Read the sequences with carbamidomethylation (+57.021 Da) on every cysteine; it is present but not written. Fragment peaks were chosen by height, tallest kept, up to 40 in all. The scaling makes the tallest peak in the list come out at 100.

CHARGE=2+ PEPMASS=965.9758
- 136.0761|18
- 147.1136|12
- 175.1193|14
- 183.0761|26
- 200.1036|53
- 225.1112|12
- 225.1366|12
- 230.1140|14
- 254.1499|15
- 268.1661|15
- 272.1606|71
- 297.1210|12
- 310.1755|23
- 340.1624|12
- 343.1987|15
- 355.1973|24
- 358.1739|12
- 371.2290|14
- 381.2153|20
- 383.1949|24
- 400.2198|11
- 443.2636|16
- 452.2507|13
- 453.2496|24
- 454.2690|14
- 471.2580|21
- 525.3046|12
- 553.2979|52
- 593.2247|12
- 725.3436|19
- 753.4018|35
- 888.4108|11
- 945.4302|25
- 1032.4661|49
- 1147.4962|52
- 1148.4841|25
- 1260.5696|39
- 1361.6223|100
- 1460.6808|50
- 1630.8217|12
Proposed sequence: AQTGLVTLDSGYGN[Deamidated]TAAYK (confidence 98%)
Modified residues: deamidation on N14 | Elemental formula: C84H131N21O31 | Theoretical neutral mass: 1929.9320 Da | Explained intensity: 78% | Backbone bonds with an ion: 16 of 18 | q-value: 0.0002 | Protein: Citrate synthase (OGH68_12335, A0ABY6I8L1) | Organism: Streptomyces peucetius
Fragment assignments: imm(Y) (136.0761) | y1 (147.1136) | b2-NH3 (183.0761) | b2 (200.1036) | internal-QT (230.1140) | internal-TGL-H2O (254.1499) | internal-TGL (272.1606) | y2 (310.1755) | b4-H2O (340.1624) | b4 (358.1739) | internal-TGLV (371.2290) | y3 (381.2153) | internal-QTGL (400.2198) | a5 (443.2636) | y4 (452.2507) | b5-H2O (453.2496) | b5 (471.2580) | y5 (553.2979) | y7 (725.3436) | y8 (888.4108) | y9 (945.4302) | y10 (1032.4661) | y11 (1147.4962) | y12 (1260.5696) | y13 (1361.6223) | y14 (1460.6808) | y16 (1630.8217)

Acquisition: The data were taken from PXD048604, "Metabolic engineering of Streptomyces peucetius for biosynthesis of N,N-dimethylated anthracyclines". Origin (species): Streptomyces peucetius subsp. caesius. For digestion, trypsin was used. Tandem mass spectra were obtained on Q Exactive HF by means of HCD fragmentation.